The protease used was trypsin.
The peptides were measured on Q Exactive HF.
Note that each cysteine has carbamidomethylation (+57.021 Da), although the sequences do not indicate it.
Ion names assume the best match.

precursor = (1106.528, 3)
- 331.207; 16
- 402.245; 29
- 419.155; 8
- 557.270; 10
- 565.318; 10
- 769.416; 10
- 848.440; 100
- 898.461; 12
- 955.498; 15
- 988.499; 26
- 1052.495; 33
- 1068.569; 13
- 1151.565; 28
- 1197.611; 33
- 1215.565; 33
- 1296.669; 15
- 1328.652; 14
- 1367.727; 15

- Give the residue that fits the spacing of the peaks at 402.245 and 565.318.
  With a residue mass of 163.063, tyrosine (Y) matches the gap of 163.073.

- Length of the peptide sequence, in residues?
  Residue count: 30.

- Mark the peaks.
  331.207: y3 +GVR
402.245: y4 +A
565.318: y5 +Y
848.440: y7 +PW
1052.495: y9 +GM[Oxidation]
1215.565: y10 +Y
1328.652: y11 +L
557.270: b5
769.416: b7 +LV
898.461: b8 +E
955.498: b9 +G
1068.569: b10 +L
1197.611: b11 +E
1296.669: b12 +V
1367.727: b13 +A
988.499: y9-CH4SO
1151.565: y10-CH4SO

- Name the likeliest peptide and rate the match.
  GLRDDLVEGLEVAGTYDGELYGM[Oxidation]PWYAGVR (prob. 0.99)

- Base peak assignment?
  The ion y7 accounts for m/z 848.440: the last 7 residues (PWYAGVR), charge 1+.

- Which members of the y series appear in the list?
  y3, y4, y5, y7, y9, y10 and y11.